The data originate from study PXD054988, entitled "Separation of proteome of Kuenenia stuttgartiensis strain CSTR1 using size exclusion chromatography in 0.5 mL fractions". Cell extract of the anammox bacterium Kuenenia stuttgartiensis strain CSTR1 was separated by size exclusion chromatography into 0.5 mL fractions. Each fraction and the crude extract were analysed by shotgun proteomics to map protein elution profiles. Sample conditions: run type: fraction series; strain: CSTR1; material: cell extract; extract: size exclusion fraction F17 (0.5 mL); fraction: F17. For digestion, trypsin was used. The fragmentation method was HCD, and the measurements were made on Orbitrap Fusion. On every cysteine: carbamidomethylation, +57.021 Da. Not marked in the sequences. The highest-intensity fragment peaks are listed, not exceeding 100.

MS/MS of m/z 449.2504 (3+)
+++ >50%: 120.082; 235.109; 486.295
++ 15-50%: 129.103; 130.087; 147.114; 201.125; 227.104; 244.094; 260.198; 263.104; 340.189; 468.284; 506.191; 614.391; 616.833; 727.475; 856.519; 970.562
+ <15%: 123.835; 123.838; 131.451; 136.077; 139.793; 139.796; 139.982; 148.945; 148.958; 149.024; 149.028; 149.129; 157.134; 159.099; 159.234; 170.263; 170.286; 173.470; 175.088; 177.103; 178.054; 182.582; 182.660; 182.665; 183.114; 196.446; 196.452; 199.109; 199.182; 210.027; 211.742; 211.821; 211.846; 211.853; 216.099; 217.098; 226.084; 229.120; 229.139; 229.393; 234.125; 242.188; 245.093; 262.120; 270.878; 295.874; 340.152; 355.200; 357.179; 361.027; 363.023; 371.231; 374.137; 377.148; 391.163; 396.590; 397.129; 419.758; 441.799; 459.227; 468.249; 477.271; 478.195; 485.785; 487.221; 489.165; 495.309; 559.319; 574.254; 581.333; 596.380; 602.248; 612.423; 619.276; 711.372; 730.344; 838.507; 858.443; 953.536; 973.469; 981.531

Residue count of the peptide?
Peptide length = 11 residues.

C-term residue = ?
K, lysine.

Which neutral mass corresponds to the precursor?
1344.729 Da, i.e. (m/z − 1.00728) × 3.

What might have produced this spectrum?
1. IDFNELKPEIK [99%]

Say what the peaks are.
{"120.082": "imm. F", "129.103": "y1-H2O", "130.087": "y1-NH3", "147.114": "y1", "199.109": "internal-PE-CO", "201.125": "a2", "216.099": "internal-NE-CO", "226.084": "internal-NE-H2O", "227.104": "internal-PE", "229.120": "b2", "234.125": "internal-FN-CO", "235.109": "internal-DF-CO", "242.188": "y2-H2O", "244.094": "internal-NE", "260.198": "y2", "262.120": "internal-FN", "263.104": "internal-DF", "340.189": "internal-PEI", "355.200": "internal-KPE", "357.179": "internal-NEL", "371.231": "y3-H2O", "377.148": "internal-DFN", "391.163": "internal-FNE", "419.758": "y7-H2O 2+", "468.284": "y4-H2O", "477.271": "y8-NH3 2+", "485.785": "y8 2+", "486.295": "y4", "506.191": "internal-DFNE", "559.319": "y9 2+", "596.380": "y5-H2O", "602.248": "b5-NH3", "614.391": "y5", "616.833": "y10 2+", "619.276": "b5", "727.475": "y6", "838.507": "y7-H2O", "856.519": "y7", "953.536": "y8-NH3", "970.562": "y8"}

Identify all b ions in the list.
b2 and b5.

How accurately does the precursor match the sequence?
Using the theoretical m/z of 449.2502, one obtains an error of +0.3 ppm.

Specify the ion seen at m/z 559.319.
The ion y9 2+ accounts for m/z 559.319: the last 9 residues (FNELKPEIK), charge 2+.